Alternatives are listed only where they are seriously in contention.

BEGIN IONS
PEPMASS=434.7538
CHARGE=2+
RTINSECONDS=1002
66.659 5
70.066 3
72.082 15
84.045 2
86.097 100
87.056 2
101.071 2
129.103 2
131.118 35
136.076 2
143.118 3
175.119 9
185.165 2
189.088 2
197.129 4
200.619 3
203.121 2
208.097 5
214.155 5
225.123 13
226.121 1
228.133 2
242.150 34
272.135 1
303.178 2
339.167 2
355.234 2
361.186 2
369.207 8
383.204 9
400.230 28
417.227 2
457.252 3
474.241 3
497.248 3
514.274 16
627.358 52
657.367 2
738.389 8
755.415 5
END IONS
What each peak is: L/I immonium = 86.097, y6 = 627.358, b2 = 242.150, y4 = 400.230, y5 = 514.274, b2-NH3 = 225.123, y1 = 175.119, y4-NH3 = 383.204, y7-NH3 = 738.389, y7 = 755.415, a2 = 214.155, y5-NH3 = 497.248, P immonium = 70.066, y4 2+ = 200.619, Q immonium = 101.071, b3 = 355.234, internal LN = 228.133, Q-NH3 immonium = 84.045, N immonium = 87.056, y3 = 303.178, internal PGA = 226.121
Peptide matches:
- LQLNPGAR: 0.99
Formula: C37H65N13O11
Mass error: +0.5 ppm
Matched intensity: 75%
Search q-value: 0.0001
Protein: OmpA domain protein (MXAN_5042, Q1D2C6)
Neutral mass: 867.493 Da

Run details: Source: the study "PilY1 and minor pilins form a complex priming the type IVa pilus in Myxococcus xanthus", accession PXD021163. Species: Myxococcus xanthus DK 1622. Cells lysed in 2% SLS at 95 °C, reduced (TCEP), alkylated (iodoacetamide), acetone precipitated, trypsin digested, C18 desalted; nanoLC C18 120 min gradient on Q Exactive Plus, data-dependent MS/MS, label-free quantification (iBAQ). Experimental condition: strain: DK1622 derivative. The sample was digested using trypsin.